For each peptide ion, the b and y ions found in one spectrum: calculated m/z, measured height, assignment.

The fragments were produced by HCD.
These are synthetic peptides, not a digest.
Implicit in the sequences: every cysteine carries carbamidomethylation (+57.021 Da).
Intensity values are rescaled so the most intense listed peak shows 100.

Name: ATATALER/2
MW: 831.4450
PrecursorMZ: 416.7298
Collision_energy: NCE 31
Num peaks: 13
173.092 6 b2
175.119 19 y1
244.129 2 b3
244.645 1 y4++
304.162 2 y2
330.687 1 y6++
345.177 1 b4
417.246 100 y3
488.283 4 y4
589.330 10 y5
658.341 1 b7
660.367 12 y6
761.415 1 y7

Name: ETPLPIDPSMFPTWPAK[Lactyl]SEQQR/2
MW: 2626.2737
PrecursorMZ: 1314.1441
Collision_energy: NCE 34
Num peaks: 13
175.119 14 y1
303.178 6 y2
328.150 6 b3
431.236 7 y3
647.311 10 y5
918.464 6 y7
1015.517 84 y8
1201.596 18 y9
1399.696 100 y11
1546.765 31 y12
1677.805 7 y13
1861.890 55 y15
1976.917 5 y16

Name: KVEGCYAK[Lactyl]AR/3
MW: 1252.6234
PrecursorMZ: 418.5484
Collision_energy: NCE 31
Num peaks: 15
175.119 26 y1
223.640 5 y3++
228.171 3 b2
246.156 38 y2
259.158 7 y4++
287.636 2 b5++
340.690 4 y5++
357.213 9 b3
404.687 1 b7++
414.235 5 b4
446.272 100 y3
449.216 1 y7++
517.309 85 y4
680.373 25 y5
897.425 1 y7